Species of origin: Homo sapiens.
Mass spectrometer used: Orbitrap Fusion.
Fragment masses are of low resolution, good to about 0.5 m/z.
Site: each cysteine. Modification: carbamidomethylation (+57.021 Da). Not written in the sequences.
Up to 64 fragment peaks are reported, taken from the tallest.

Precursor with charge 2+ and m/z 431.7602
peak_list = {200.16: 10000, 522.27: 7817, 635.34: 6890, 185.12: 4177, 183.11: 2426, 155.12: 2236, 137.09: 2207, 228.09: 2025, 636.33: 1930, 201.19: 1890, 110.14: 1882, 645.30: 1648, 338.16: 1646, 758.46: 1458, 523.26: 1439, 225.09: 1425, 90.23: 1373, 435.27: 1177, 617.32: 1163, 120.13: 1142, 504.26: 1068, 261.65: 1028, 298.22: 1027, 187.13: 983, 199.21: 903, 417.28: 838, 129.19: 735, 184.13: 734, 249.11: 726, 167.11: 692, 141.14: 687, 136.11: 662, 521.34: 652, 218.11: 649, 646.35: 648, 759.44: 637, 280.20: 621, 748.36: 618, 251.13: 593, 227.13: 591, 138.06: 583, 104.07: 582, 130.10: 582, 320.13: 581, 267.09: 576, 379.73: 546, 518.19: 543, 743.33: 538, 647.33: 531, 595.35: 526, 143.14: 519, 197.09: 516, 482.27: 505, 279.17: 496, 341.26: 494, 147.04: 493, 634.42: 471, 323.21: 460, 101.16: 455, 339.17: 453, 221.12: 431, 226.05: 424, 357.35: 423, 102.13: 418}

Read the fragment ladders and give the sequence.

For the precursor at m/z 431.7602 in charge state 2+, the neutral mass is 861.506 Da.

y series from the C-terminal end, starting value H2O + H+ (19.018):
y(n) 185.12: +166.10 = an unread stretch
y(n) 298.22: +113.10 = L/I
y(n) 435.27: +137.05 = H
y(n) 522.27: +87.00 = S
y(n) 635.34: +113.07 = L/I
y(n) 748.36: +113.02 = L/I
Taking the last y ion from MH+ leaves 114.15 = N

The b-ion series, read from the N-terminus, with a start of 1.007 (one proton):
b2 228.09: +227.08 = a gap that could be A + R, or K/Q + V, or L/I + N
b3 341.26: +113.17 = L/I

Together the steps give NLLSHL<gap 166.10>, with each open stretch written as its mass. Read L as L or I.

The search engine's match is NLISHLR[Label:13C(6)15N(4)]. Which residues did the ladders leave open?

166.10 Da is R[Label:13C(6)15N(4)], whose residues add up to 166.109.
The peptide's calculated mass is 861.506 Da.

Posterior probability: 99%
What each peak is: a2 = 200.16, y4 = 522.27, y5 = 635.34, y1 = 185.12, b2 = 228.09, y5 isotope = 636.33, imm H = 110.14, y4 isotope = 523.26, y3 = 435.27, y5-H2O = 617.32, y4-H2O = 504.26, y4++ = 261.65, y2 = 298.22, y3-H2O = 417.28, y1-H2O = 167.11, y2-H2O = 280.20, y6 = 748.36, b3 = 341.26, b3-H2O = 323.21